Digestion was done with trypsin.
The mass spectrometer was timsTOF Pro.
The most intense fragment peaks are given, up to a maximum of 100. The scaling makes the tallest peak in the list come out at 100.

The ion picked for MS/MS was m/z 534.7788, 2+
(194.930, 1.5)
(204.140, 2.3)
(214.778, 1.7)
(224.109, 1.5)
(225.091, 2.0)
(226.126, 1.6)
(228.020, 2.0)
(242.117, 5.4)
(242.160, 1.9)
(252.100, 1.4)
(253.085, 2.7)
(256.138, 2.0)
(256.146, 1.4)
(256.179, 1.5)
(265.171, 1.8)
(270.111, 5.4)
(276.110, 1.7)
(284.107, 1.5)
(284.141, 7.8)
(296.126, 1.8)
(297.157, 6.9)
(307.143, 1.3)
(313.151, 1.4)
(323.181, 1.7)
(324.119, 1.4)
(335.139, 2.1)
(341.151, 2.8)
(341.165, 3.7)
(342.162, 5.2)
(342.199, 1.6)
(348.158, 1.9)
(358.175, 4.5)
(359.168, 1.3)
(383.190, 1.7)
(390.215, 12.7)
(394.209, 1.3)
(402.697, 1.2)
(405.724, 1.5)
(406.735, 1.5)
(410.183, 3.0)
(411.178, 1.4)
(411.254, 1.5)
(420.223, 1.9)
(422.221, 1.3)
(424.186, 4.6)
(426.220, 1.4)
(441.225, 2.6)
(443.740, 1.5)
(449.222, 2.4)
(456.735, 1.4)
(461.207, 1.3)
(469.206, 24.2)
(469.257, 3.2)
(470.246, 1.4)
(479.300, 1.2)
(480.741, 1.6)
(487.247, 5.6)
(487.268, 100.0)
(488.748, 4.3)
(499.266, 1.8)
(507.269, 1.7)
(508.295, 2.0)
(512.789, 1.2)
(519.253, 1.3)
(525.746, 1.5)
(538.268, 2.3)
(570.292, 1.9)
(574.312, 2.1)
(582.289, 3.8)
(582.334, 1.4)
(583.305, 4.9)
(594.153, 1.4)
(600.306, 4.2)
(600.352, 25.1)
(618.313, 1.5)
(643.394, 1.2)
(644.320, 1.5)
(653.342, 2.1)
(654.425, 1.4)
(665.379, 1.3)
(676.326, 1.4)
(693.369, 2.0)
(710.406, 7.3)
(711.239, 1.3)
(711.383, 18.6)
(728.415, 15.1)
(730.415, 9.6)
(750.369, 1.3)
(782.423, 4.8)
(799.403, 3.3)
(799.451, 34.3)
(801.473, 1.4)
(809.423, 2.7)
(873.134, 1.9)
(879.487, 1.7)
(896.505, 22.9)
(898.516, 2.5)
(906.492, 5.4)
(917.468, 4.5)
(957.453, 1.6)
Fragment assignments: 390.215 is y3, 487.268 is y4, 600.352 is y5, 728.415 is y6, 799.451 is y7, 896.505 is y8, 270.111 is b2, 341.151 is b3, 469.206 is b4, 582.289 is b5, 469.257 is y4-H2O, 470.246 is y4-NH3, 711.383 is y6-NH3, 782.423 is y7-NH3, 879.487 is y8-NH3, 252.100 is b2-H2O, 242.117 is a2, 313.151 is a3, 256.146 is internal PW-CO, 284.141 is internal PW, 297.157 is internal PAQ, 341.165 is internal PWG
Best hit: (+57.02)-DPAQIPWGK
Reliability: medium, 80%
Other contenders: D(+57.02)PAQIPWGK (very low, 10%)
The peaks do not settle the modification site.
Species: Plasmodium berghei
Observed mass: 1067.543 Da